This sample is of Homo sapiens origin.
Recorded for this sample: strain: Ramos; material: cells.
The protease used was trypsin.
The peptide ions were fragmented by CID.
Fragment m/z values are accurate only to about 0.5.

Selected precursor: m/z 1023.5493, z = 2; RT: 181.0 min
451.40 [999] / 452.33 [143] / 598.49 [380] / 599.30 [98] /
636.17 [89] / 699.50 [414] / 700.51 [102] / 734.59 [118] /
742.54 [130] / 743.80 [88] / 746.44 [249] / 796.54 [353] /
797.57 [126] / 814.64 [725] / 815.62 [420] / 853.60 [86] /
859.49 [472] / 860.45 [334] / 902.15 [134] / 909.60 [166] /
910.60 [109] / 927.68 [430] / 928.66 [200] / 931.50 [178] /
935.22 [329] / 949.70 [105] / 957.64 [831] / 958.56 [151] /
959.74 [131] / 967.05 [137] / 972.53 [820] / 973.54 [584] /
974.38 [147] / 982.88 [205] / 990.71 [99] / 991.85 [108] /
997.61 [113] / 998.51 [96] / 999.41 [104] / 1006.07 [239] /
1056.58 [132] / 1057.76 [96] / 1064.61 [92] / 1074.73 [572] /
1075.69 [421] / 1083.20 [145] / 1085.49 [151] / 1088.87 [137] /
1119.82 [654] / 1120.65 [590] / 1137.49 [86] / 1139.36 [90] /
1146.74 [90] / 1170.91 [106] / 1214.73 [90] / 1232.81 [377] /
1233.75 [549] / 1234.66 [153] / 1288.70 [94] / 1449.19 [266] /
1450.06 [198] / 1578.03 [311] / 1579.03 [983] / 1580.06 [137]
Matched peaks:
y(1) 451.40
y(1) 13C 452.33
y(2) 598.49
y(3) 699.50
y(3) 13C 700.51
b(7) 746.44
y(4)-H2O 796.54
y(4) 814.64
y(4) 13C 815.62
b(8) 859.49
b(8) 13C 860.45
y(5) 927.68
y(5) 13C 928.66
y(14)++ 967.05
b(9) 972.53
b(9) 13C 973.54
y(6) 1074.73
y(6) 13C 1075.69
b(11)-H2O 1214.73
b(11) 1232.81
Plausible peptides:
1. [Acetyl]-AVDSAMELLFLDTFK[TMTpro] [very high]
Mass error: +6.1 ppm
Matched intensity: 48%
Backbone bonds with an ion: 9 of 14
Protein match: Protein virilizer homolog (VIRMA, Q69YN4)
Protein positions: 2-16
Taxon: Homo sapiens
Observed mass: 2045.084 Da
Stretches of unproven order: V2-E7